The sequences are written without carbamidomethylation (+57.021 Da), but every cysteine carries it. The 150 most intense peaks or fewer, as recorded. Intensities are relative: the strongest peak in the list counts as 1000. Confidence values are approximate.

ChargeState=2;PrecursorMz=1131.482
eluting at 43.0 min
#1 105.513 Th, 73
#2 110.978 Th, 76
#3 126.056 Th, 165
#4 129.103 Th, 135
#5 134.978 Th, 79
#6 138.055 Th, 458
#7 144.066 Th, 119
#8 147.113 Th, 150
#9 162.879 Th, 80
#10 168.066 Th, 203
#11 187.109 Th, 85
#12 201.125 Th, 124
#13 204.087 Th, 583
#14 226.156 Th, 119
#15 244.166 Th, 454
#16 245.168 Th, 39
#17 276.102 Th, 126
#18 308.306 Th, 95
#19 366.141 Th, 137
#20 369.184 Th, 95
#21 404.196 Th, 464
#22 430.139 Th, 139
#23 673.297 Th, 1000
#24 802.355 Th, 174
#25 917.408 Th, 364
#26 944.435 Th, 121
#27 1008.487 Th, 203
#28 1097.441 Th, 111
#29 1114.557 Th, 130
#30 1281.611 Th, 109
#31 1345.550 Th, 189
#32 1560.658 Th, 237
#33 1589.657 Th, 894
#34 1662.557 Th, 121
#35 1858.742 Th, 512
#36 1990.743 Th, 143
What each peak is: 147.113 is y(1) +K; 244.166 is y(2) +P; 404.196 is y(3) +C; 673.297 is y(6) +PGD; 1345.550 is y(13); 917.408 is b(7); 1589.657 is b(14); 1858.742 is b(17) +PGD; 129.103 is y(1)-H2O; 226.156 is y(2)-H2O; 430.139 is internal-PGDC; 245.168 is y(2) isotope
Matches:
#1 SWQEETRPGCGATEPGDCPK | very likely, 90%
Modified residues: only the fixed ones
Molecular formula: C92H140N28O35S2
Cleavages seen: 5 of 19
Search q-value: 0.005
Protein match: IgGFc-binding protein (FCGBP, Q9Y6R7)
Precursor neutral mass: 2260.949 Da
Cleavage: one end was not made by the enzyme
Residues the ladder does not order: S1-R7, P8-E14, P15-D17

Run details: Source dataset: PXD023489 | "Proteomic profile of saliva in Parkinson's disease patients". Taxon: Homo sapiens. Sample conditions: material: saliva. Proteins were subjected to digestion with trypsin. Instrument: Q Exactive.